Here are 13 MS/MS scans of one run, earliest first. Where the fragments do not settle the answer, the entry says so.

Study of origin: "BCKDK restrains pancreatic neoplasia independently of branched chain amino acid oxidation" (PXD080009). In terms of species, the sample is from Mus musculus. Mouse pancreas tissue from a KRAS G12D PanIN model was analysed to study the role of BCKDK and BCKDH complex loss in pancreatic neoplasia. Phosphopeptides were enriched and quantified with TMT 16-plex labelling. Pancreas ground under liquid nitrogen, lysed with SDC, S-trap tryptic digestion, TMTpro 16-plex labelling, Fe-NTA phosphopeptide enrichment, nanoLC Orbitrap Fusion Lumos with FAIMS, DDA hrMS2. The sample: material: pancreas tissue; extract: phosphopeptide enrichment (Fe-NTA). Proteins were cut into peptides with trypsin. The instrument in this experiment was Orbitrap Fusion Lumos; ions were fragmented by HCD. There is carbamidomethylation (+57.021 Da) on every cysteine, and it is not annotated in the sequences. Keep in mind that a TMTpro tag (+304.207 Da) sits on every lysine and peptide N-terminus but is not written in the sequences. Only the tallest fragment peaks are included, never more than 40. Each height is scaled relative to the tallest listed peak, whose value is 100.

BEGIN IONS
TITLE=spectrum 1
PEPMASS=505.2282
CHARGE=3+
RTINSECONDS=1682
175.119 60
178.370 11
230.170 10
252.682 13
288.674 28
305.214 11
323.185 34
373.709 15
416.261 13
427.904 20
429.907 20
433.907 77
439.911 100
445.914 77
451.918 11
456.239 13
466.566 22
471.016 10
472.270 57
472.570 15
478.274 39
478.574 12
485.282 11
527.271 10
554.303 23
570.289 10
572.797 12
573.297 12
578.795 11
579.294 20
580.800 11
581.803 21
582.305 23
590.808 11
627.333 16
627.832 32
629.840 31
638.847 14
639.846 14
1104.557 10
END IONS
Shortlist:
1. RDS[Phospho]TSS[Phospho]LQR (prob. 0.80)
2. RDS[Phospho]TS[Phospho]SLQR (prob. 0.10)
Positional isomers that this scan does not fully resolve.
What each peak is (first sequence):
mz,ion
175.119,y1
323.185,b3-98(2+)
288.674,b2(2+)
373.709,b4-98(2+)
472.570,p-98(3+)
416.261,y3
305.214,cleaved tag
485.282,y4-98

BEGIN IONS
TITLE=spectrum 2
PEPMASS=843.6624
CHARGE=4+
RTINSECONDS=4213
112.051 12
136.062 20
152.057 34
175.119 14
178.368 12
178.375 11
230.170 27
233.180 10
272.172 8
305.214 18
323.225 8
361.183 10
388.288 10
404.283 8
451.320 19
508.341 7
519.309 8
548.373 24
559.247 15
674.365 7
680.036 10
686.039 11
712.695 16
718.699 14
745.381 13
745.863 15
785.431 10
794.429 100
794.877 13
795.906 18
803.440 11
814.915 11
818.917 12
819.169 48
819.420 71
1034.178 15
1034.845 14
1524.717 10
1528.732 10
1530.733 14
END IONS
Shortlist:
1. VDEEEEKTDAQEGKVDS[Phospho]EGER (prob. 0.90)
Monoisotopic mass: 3370.6235 Da
Explained intensity: 29%
What each peak is:
mz,ion
819.420,p-98(4+) 13C
819.169,p-98(4+)
795.906,y12-98(2+)
305.214,cleaved tag
559.247,y5-98
175.119,y1
361.183,y3
404.283,b1
519.309,b2

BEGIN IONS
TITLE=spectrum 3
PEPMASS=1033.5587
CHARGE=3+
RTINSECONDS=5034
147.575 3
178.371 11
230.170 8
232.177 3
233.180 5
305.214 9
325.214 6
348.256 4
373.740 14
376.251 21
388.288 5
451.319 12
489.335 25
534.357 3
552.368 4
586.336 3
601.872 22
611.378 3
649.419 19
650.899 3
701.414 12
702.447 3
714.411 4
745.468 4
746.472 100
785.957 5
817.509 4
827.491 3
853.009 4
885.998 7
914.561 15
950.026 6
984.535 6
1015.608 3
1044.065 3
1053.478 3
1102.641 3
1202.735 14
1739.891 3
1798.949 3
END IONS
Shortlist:
1. ALPDKS[Phospho]PPSSAEQSTPAPPTK (prob. 0.99)
Monoisotopic mass: 3097.6518 Da
Explained intensity: 81%
What each peak is:
mz,ion
746.472,y4
489.335,b2
601.872,b6-98(2+)
376.251,b1
649.419,y3
914.561,y6
373.740,y4(2+)
1202.735,b6-98
701.414,b4
451.319,y1
305.214,cleaved tag
885.998,b12-98(2+)
950.026,b13-98(2+)
325.214,y3(2+)
785.957,b10-98(2+)
348.256,a1
817.509,y5
552.368,y2
1102.641,y8
1015.608,y7
534.357,y2-18
1798.949,y15
1044.065,b15-98(2+)

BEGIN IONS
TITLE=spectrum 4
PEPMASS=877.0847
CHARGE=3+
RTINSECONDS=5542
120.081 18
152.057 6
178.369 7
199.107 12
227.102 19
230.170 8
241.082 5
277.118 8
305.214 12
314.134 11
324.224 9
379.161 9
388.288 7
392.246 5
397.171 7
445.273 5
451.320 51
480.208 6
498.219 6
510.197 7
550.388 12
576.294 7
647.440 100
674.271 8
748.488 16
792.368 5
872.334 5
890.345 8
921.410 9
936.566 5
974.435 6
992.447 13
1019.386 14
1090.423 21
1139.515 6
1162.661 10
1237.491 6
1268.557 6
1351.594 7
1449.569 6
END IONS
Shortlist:
1. SS[Phospho]DSEEAFETPESTTPVK (prob. 0.95)
Monoisotopic mass: 2628.2341 Da
Explained intensity: 82%
What each peak is:
mz,ion
647.440,y3
451.320,y1
1090.423,b7
227.102,int PE
120.081,F immonium
748.488,y4
1019.386,b6
992.447,b7-98
305.214,cleaved tag
550.388,y2
199.107,int TP
314.134,int PES
1162.661,y8
324.224,y3(2+)
921.410,b6-98
890.345,b5
674.271,b3
277.118,int FE
576.294,b3-98
1449.569,b10-18
1268.557,b9-98
1237.491,b8
1139.515,b8-98
392.246,b1
936.566,y6
792.368,b5-98
872.334,b5-18

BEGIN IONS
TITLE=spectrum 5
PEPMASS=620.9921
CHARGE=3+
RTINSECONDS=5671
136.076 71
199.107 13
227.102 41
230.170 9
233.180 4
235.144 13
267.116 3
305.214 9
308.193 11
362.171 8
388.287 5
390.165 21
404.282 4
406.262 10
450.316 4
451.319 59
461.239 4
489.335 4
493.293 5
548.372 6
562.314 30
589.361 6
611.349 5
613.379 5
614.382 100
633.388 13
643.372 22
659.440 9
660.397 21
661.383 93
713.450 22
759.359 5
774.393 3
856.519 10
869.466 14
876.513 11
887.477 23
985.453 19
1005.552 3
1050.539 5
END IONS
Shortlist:
1. TSS[Phospho]VPEYVYK (prob. 0.95)
Monoisotopic mass: 1859.9567 Da
Explained intensity: 75%
What each peak is:
mz,ion
614.382,y2
661.383,b4-98
136.076,Y immonium
451.319,y1
227.102,int PE
562.314,b3-98
887.477,b6-98
713.450,y3
390.165,int PEY
985.453,b6
199.107,int PE-28
876.513,y4
406.262,b1
305.214,cleaved tag
1050.539,b7-98
493.293,b2
759.359,b4
1005.552,y5

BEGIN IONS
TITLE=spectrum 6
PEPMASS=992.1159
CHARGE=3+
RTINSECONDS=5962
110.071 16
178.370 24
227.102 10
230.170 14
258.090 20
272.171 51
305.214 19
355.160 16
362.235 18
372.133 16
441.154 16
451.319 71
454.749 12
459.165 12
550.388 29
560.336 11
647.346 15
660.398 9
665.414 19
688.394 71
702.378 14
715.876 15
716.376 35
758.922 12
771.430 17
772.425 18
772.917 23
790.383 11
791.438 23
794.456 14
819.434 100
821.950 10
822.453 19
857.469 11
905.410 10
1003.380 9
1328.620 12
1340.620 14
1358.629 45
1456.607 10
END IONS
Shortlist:
1. GPTQMPCNSLQPEQVDSFQSS[Phospho]PR (prob. 0.75)
2. GPTQMPCNSLQPEQVDSFQS[Phospho]SPR (prob. 0.05)
3. GPTQMPCNSLQPEQVDS[Phospho]FQSSPR (prob. 0.05)
Positional isomers that this scan does not fully resolve.
What each peak is (first sequence):
mz,ion
819.434,b5
688.394,b4
272.171,y2
1358.629,y12-98
791.438,a5
305.214,cleaved tag
362.235,b1
372.133,int PCN
355.160,int QPE
459.165,int PCNS
560.336,b3
790.383,y7-98
905.410,y8-98
1456.607,y12
660.398,a4
1003.380,y8

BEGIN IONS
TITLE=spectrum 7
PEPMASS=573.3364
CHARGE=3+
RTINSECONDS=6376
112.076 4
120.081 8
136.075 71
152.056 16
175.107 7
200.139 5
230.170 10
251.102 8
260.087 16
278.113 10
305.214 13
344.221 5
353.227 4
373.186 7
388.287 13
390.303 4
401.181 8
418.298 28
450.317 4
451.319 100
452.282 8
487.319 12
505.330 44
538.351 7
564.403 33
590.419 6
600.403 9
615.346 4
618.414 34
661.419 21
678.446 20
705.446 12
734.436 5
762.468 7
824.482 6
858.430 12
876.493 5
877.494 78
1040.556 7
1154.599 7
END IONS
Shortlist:
1. LSISGDYNLK (prob. 0.99)
Monoisotopic mass: 1716.9907 Da
Explained intensity: 79%
What each peak is:
mz,ion
451.319,y1
877.494,b6
136.075,Y immonium
505.330,b2
618.414,b3
564.403,y2
418.298,b1
661.419,y3-17
678.446,y3
260.087,int SGD
305.214,cleaved tag
487.319,b2-18
705.446,b4
278.113,int YN
600.403,b3-18
1154.599,b8
1040.556,b7
762.468,b5
824.482,y4-17
590.419,a3
390.303,a1

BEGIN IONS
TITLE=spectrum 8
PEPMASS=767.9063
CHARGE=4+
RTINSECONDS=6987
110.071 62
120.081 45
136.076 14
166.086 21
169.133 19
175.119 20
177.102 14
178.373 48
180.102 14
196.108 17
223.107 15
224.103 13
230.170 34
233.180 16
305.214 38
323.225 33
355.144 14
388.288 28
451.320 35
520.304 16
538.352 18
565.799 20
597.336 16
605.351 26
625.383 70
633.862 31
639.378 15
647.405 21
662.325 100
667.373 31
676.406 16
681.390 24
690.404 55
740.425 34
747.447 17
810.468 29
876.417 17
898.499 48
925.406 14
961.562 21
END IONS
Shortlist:
1. EKEVDGLLTSDPMGS[Phospho]PVSSK (prob. 0.85)
Monoisotopic mass: 3067.5970 Da
Explained intensity: 28%
What each peak is:
mz,ion
625.383,y3
690.404,b7(2+)
898.499,b11(2+)
305.214,cleaved tag
451.320,y1
633.862,b6(2+)
605.351,b5(2+)
538.352,y2

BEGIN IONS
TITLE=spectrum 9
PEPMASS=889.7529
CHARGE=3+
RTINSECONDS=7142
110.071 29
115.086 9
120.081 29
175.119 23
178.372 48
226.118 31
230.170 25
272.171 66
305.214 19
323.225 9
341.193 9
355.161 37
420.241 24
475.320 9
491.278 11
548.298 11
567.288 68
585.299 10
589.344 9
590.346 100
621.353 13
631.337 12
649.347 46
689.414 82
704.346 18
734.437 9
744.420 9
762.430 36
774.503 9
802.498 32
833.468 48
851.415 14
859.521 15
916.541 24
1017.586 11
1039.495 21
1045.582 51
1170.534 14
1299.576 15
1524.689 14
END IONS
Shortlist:
1. GLDVLGGEPQEMSTFHPES[Phospho]PR (prob. 0.99)
Monoisotopic mass: 2666.2372 Da
Explained intensity: 69%
What each peak is:
mz,ion
590.346,b3
689.414,b4
567.288,y5-98
272.171,y2
1045.582,b8
355.161,int EPQ
802.498,b5
226.118,int PQ
110.071,H immonium
120.081,F immonium
916.541,b7
175.119,y1
1039.495,y9-98
305.214,cleaved tag
704.346,y6-98
1299.576,y11-98
859.521,b6
1524.689,y13-98
851.415,y7-98
1170.534,y10-98
1017.586,a8
475.320,b2
341.193,y3-98
774.503,a5

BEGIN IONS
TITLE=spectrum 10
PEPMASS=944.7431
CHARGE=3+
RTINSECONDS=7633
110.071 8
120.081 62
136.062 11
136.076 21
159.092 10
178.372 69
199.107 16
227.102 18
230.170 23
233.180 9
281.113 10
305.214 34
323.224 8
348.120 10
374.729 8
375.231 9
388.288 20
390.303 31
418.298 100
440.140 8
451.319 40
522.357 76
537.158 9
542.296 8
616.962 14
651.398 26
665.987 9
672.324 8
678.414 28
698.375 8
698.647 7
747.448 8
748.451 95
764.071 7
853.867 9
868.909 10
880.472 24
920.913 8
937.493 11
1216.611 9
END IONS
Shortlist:
1. LPYSDGYS[Phospho]DAS[Phospho]DDSFPEAK (prob. 0.30)
2. LPYSDGYS[Phospho]DASDDS[Phospho]FPEAK (prob. 0.20)
3. LPYSDGY[Phospho]S[Phospho]DASDDSFPEAK (prob. 0.10)
4. LPYSDGY[Phospho]SDAS[Phospho]DDSFPEAK (prob. 0.10)
Positional isomers that this scan does not fully resolve.
What each peak is (first sequence):
mz,ion
418.298,b1
748.451,y4
522.357,y2
120.081,F immonium
451.319,y1
305.214,cleaved tag
390.303,a1
678.414,b3
651.398,y3
880.472,b5
136.076,Y immonium
227.102,int PE
199.107,int PE-28
937.493,b6
374.729,y4(2+)

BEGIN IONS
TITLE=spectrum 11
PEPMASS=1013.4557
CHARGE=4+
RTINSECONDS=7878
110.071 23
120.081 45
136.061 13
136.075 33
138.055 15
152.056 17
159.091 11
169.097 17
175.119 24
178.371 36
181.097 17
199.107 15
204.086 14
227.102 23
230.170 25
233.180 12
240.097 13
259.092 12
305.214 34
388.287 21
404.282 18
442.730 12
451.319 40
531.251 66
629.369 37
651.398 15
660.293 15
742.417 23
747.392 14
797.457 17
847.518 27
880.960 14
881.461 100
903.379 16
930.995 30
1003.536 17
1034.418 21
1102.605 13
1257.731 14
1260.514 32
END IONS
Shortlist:
1. VKYEEPEYDVPAFGFDS[Phospho]EPEMNEEPSGDR (prob. 0.90)
Monoisotopic mass: 4049.8051 Da
Explained intensity: 60%
What each peak is:
mz,ion
881.461,b9(2+)
531.251,y5
120.081,F immonium
629.369,b5(2+)
305.214,cleaved tag
136.075,Y immonium
1260.514,y11
930.995,b10(2+)
175.119,y1
227.102,int EP
742.417,b7(2+)
1034.418,y9
404.282,b1
169.097,int PA
903.379,y8
660.293,y6
199.107,int EP-28
1257.731,b5
259.092,int EE

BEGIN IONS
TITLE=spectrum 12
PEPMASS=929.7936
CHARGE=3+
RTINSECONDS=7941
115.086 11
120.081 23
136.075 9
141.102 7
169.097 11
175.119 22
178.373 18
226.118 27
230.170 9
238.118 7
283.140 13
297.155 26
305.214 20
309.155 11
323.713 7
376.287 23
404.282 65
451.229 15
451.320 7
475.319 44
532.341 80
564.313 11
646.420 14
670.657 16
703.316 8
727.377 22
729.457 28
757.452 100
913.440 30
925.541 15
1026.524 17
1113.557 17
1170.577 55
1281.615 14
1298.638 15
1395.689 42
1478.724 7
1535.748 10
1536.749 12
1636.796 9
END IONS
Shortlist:
1. VAGPQPAQTGT[Phospho]PQGSLGEYLFER (prob. 0.90)
2. VAGPQPAQT[Phospho]GTPQGSLGEYLFER (prob. 0.05)
Positional isomers that this scan does not fully resolve.
Monoisotopic mass: 2786.3601 Da
Explained intensity: 88%
What each peak is (first sequence):
mz,ion
757.452,b5
532.341,b3
404.282,b1
1170.577,y10
475.319,b2
1395.689,y12
913.440,y7
729.457,a5
226.118,y3(2+)
297.155,int QPA
120.081,F immonium
376.287,a1
727.377,y5
175.119,y1
305.214,cleaved tag
1026.524,y8
1113.557,y9
925.541,b7
1298.638,y11
451.229,y3
1281.615,y11-17
283.140,int GPQ
1536.749,y14-98 13C
564.313,y4
169.097,int PA
1535.748,y14-98
136.075,Y immonium
1636.796,y15-98
1478.724,y13-98
141.102,int PA-28

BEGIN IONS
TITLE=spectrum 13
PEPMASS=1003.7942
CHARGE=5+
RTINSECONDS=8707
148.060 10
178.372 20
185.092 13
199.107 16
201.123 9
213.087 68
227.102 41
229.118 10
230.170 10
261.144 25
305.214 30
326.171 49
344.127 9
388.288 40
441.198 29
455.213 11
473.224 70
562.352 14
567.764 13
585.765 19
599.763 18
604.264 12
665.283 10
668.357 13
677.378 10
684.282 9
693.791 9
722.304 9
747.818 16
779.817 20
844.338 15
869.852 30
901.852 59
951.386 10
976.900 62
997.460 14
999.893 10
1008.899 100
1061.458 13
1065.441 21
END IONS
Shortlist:
1. FSEM[Oxidation]MDHMGGDEDVDLPEVDGADDDS[Phospho]QDS[Phospho]DDEKMPDLE (prob. 0.55)
2. FSEMM[Oxidation]DHMGGDEDVDLPEVDGADDDS[Phospho]QDS[Phospho]DDEKMPDLE (prob. 0.35)
Positional isomers that this scan does not fully resolve.
What each peak is (first sequence):
mz,ion
1008.899,b15(2+)
473.224,y4
213.087,int PD
901.852,b13(2+)
326.171,int DLP
227.102,int PE
305.214,cleaved tag
441.198,int PEVD
261.144,y2
1065.441,b16(2+)
779.817,b11(2+)
599.763,b7(2+)
199.107,int PE-28
844.338,b12(2+)
997.460,b6-64
562.352,int EK
185.092,int PD-28
1061.458,b6
668.357,b3
604.264,y5
455.213,y4-18
951.386,b14(2+)
677.378,int DEK
999.893,b15-18(2+)
665.283,b8(2+)
229.118,int DL
148.060,y1
344.127,int MPD
201.123,int DL-28
693.791,b9(2+)
722.304,b10(2+)